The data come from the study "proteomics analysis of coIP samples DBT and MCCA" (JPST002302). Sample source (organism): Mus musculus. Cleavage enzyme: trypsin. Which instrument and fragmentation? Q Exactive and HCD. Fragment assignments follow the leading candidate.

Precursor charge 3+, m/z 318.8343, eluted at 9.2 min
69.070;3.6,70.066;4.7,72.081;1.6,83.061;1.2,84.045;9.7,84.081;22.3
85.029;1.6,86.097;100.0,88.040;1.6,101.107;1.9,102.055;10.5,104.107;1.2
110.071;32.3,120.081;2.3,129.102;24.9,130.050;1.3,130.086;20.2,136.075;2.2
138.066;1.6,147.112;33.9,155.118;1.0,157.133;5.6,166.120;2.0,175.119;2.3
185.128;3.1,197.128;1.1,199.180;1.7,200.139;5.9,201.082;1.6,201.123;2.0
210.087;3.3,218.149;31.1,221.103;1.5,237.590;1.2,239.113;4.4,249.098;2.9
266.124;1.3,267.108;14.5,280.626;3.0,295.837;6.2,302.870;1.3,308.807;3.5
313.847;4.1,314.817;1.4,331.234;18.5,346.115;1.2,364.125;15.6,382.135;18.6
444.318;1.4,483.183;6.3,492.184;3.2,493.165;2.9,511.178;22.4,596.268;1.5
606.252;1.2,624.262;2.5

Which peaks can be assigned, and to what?
147.112 y(1); 218.149 y(2); 331.234 y(3); 166.120 y(3)++; 444.318 y(4); 267.108 b(2); 382.135 b(3); 511.178 b(4); 624.262 b(5); 129.102 y(1)-H2O; 130.086 y(1)-NH3; 200.139 y(2)-H2O; 201.123 y(2)-NH3; 249.098 b(2)-H2O; 364.125 b(3)-H2O; 493.165 b(4)-H2O; 606.252 b(5)-H2O; 239.113 a(2); 483.183 a(4); 596.268 a(5); 157.133 internal LA-CO; 185.128 internal LA; 84.045 immonium E-H2O; 84.081 immonium K-NH3; 86.097 immonium L/I; 88.040 immonium D; 101.107 immonium K; 102.055 immonium E; 110.071 immonium H

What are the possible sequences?
HEDELLAK (confident)

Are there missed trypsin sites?
No, none.

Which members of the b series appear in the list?
b2, b3, b4 and b5.

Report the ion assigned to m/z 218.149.
m/z 218.149 is identified as y(2), representing the last 2 residues (AK), charge 1+.